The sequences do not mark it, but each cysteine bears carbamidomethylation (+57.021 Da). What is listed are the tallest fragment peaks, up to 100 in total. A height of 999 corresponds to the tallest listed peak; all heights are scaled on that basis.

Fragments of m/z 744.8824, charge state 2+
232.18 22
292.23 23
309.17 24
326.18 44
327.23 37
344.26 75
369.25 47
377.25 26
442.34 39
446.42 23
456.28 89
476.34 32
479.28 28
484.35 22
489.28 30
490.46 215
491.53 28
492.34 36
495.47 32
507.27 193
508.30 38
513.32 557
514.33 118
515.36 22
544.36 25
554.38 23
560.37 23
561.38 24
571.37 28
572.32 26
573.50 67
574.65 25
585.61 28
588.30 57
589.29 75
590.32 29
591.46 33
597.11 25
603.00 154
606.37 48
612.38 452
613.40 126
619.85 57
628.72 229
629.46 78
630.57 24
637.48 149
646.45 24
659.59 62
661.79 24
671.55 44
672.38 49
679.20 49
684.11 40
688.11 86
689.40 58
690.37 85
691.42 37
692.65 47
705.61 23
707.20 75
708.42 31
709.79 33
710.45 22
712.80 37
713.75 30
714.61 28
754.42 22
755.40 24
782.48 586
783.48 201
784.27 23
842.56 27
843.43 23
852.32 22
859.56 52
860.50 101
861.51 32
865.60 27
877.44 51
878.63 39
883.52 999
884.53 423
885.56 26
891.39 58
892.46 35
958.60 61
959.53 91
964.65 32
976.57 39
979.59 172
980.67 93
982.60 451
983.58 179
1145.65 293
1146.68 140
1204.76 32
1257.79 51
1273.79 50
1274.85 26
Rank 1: NTQYVTGLVGSHGR (0.99)
Modified residues: none
Calculated monoisotopic mass: 1487.7481 Da
Precursor mass error: +1.4 ppm
Explained intensity: 71%
Backbone bonds with an ion: 11 of 13
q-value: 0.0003
Organism: Mesomycoplasma hyopneumoniae
Precursor neutral mass: 1487.750 Da
Residues whose order the peaks leave open: G7-L8, G13-R14
Matched peaks: 232.18 y2, 369.25 y3, 456.28 y4, 513.32 y5, 612.38 y6, 782.48 y8, 883.52 y9, 982.60 y10, 1145.65 y11, 1273.79 y12, 637.48 y12(2+), 688.11 y13(2+), 344.26 b3, 507.27 b4, 606.37 b5, 877.44 b8, 976.57 b9, 1257.79 b12, 865.60 y9-H2O, 964.65 y10-H2O, 326.18 b3-H2O, 489.28 b4-H2O, 588.30 b5-H2O, 589.29 b5-NH3, 689.40 b6-H2O, 690.37 b6-NH3, 859.56 b8-H2O, 860.50 b8-NH3, 958.60 b9-H2O, 959.53 b9-NH3, 479.28 a4, 508.30 b4 M+1, 514.33 y5 M+1, 590.32 b5-NH3 M+1, 613.40 y6 M+1, 691.42 b6-NH3 M+1, 783.48 y8 M+1, 861.51 b8-NH3 M+1, 884.53 y9 M+1, 983.58 y10 M+1, 1146.68 y11 M+1, 1274.85 y12 M+1

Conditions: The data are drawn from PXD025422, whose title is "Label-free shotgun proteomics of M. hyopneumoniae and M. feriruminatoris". Organisms in this study: Mesomycoplasma hyopneumoniae 232 and Mycoplasma feriruminatoris. Recorded for this sample: strain: 232; material: cells; medium: Hayflick medium without glucose with 0.5% sodium pyruvate; time: 48 h growth. Proteins were digested with trypsin. Acquisition details: instrument LTQ Orbitrap Velos, fragmentation CID. Fragments were measured at unit resolution, so match them within 0.5 m/z.